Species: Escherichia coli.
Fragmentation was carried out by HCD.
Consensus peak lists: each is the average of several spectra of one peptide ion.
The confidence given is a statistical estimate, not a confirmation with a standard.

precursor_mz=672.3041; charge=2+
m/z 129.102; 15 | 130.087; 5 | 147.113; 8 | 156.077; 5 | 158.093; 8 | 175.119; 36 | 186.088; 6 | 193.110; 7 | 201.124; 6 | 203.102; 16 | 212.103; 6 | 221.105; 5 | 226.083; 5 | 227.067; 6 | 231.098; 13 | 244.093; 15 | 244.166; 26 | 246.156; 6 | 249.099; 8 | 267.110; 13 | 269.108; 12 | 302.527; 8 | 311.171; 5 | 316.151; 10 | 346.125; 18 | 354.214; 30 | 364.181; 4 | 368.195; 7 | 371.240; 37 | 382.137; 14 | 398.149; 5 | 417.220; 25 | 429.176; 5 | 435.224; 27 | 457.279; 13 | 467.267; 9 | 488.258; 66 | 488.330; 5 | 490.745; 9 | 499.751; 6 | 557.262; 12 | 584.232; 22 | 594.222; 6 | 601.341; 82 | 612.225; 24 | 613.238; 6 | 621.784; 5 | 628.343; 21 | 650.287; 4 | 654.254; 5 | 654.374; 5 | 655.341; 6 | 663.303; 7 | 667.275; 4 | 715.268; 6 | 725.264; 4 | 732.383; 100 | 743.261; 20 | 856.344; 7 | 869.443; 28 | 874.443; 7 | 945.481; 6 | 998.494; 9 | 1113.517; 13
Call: TEDEHMIAGNAR
Confidence in the match: 99%
Close rivals: none found
PTMs: none; Elemental formula: C53H86N18O21S; Monoisotopic mass: 1342.5936 Da; Intensity explained: 68%; Bonds covered: 10 of 11
Explained peaks:
m/z 129.102; 15 "unknown" | 130.087; 5 "unknown" | 147.113; 8 "unknown" | 156.077; 5 "unknown" | 158.093; 8 "y1-NH3" | 175.119; 36 "y1" | 186.088; 6 "int(NA)" | 193.110; 7 "unknown" | 201.124; 6 "unknown" | 203.102; 16 "a2" | 212.103; 6 "unknown" | 221.105; 5 "unknown" | 226.083; 5 "unknown" | 227.067; 6 "unknown" | 231.098; 13 "b2" | 244.093; 15 "unknown" | 244.166; 26 "unknown" | 246.156; 6 "y2" | 249.099; 8 "int(EH-H2O)" | 267.110; 13 "int(EH)" | 269.108; 12 "int(HM)" | 302.527; 8 "unknown" | 311.171; 5 "unknown" | 316.151; 10 "unknown" | 346.125; 18 "b3" | 354.214; 30 "unknown" | 364.181; 4 "unknown" | 368.195; 7 "unknown" | 371.240; 37 "unknown" | 382.137; 14 "int(DEH)" | 398.149; 5 "int(EHM)" | 417.220; 25 "y4" | 429.176; 5 "unknown" | 435.224; 27 "y8²⁺" | 457.279; 13 "unknown" | 467.267; 9 "unknown" | 488.258; 66 "y5" | 488.330; 5 "unknown" | 490.745; 9 "y9-H2O²⁺" | 499.751; 6 "y9²⁺" | 557.262; 12 "y10²⁺" | 584.232; 22 "a5" | 594.222; 6 "b5-H2O" | 601.341; 82 "y6" | 612.225; 24 "b5" | 613.238; 6 "b5 isotope" | 621.784; 5 "y11²⁺" | 628.343; 21 "unknown" | 650.287; 4 "unknown" | 654.254; 5 "unknown" | 654.374; 5 "unknown" | 655.341; 6 "unknown" | 663.303; 7 "p-H2O²⁺" | 667.275; 4 "unknown" | 715.268; 6 "a6" | 725.264; 4 "b6-H2O" | 732.383; 100 "y7" | 743.261; 20 "b6" | 856.344; 7 "b7" | 869.443; 28 "y8" | 874.443; 7 "unknown" | 945.481; 6 "unknown" | 998.494; 9 "y9" | 1113.517; 13 "y10"